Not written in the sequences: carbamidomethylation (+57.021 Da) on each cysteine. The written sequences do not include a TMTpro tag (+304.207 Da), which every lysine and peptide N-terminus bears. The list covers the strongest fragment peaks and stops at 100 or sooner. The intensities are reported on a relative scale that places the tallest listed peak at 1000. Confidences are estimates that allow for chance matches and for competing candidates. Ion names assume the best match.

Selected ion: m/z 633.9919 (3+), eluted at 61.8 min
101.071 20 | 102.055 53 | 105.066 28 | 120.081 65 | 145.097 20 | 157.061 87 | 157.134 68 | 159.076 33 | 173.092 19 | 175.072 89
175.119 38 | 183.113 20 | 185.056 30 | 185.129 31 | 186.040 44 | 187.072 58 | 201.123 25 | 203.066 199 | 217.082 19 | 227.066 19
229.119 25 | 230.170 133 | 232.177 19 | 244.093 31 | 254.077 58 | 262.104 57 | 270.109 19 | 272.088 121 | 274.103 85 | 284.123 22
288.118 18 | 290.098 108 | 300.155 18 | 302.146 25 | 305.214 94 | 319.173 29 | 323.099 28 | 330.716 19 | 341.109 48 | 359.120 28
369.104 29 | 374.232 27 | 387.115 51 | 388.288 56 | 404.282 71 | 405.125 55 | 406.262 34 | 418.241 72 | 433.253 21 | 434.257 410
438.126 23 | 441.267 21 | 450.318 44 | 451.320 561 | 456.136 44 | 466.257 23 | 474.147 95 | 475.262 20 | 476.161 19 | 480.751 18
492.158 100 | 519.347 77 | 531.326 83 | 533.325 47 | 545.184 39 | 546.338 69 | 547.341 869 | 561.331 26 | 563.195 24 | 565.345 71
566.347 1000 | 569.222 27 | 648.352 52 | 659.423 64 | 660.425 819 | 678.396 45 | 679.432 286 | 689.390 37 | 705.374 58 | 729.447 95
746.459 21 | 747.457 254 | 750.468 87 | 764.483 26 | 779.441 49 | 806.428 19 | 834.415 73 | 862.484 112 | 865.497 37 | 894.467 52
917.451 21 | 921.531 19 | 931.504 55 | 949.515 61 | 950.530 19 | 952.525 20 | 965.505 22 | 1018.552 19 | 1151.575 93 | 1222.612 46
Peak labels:
175.119  y1 +R
319.173  y3 +SG
418.241  y4 +V
531.326  y5 +I
678.396  y6 +F
779.441  y7 +T
894.467  y8 +D
965.505  y9 +A
404.282  b1 +V
533.325  b2 +E
648.352  b3 +D
705.374  b4 +G
834.415  b5 +E
302.146  y3-NH3
917.451  b6-H2O
102.055  immonium E
120.081  immonium F
305.214  cleaved tag
Call: VEDGETADTFIVSGR
Est. probability: 0.90
Not ruled out: none close
Mods: only the fixed ones
Elemental formula: C75[13C]7H131N19[15N]2O30
Theoretical neutral mass: 1898.9546 Da
Bonds covered: 13 of 14
Measured neutral mass: 1898.954 Da

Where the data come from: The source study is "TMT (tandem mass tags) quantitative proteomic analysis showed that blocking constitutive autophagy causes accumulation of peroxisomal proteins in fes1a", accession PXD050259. Species: Arabidopsis thaliana. The digesting enzyme was trypsin. Mass spectrometer Q Exactive HF, fragmentation HCD.